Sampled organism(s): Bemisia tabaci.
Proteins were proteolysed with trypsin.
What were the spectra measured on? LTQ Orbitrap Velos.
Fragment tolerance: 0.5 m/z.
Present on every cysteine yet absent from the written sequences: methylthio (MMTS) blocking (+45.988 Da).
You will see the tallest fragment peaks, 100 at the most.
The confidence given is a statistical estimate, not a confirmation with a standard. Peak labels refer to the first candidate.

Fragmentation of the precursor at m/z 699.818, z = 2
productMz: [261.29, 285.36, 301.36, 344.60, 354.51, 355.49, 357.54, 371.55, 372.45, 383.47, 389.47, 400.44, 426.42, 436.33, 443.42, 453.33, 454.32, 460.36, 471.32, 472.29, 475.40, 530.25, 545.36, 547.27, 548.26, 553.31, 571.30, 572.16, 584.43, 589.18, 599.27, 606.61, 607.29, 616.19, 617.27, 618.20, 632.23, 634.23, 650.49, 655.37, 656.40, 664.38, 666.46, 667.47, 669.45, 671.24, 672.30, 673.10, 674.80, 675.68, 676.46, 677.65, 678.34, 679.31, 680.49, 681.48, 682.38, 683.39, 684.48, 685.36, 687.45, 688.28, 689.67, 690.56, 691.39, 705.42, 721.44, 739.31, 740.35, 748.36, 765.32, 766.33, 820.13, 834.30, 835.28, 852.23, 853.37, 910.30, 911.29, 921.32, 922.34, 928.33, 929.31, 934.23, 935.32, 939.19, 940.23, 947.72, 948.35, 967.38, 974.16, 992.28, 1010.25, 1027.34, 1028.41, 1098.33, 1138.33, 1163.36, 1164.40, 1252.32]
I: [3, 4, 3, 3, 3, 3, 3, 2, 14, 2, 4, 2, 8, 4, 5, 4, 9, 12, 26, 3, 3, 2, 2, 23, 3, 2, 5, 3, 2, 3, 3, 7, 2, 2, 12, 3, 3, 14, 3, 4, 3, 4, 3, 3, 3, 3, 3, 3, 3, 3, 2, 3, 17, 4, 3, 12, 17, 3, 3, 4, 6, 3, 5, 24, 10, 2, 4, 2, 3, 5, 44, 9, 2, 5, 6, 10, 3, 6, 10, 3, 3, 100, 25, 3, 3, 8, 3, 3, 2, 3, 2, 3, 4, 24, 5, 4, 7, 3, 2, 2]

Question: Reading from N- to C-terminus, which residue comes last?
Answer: Lysine, written K.

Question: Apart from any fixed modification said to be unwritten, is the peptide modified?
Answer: Modifications to report: none.

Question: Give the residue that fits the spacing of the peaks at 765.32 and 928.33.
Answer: The spacing comes out at 163.01. That corresponds to tyrosine (Y), residue mass 163.06.

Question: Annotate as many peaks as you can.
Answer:
- 454.32: b5-NH3
- 460.36: y4
- 471.32: b5
- 472.29: b5 isotope
- 530.25: y5-NH3
- 547.27: y5
- 548.26: y5 isotope
- 616.19: b6-H2O
- 617.27: b6-NH3
- 618.20: b6-NH3 isotope
- 634.23: b6
- 678.34: y6
- 679.31: y6 isotope
- 690.56: precursor-H2O++
- 765.32: y7
- 766.33: y7 isotope
- 834.30: b8-H2O
- 835.28: b8-NH3
- 852.23: b8
- 853.37: b8 isotope
- 911.29: y8-NH3 or a9
- 921.32: b9-H2O
- 928.33: y8
- 929.31: y8 isotope
- 992.28: b10-H2O
- 1027.34: y9
- 1028.41: y9 isotope
- 1138.33: b11

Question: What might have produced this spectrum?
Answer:
  ADNAVYSMSAQNK (confidence 0.99)

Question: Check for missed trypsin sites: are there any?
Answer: Missed sites: 0.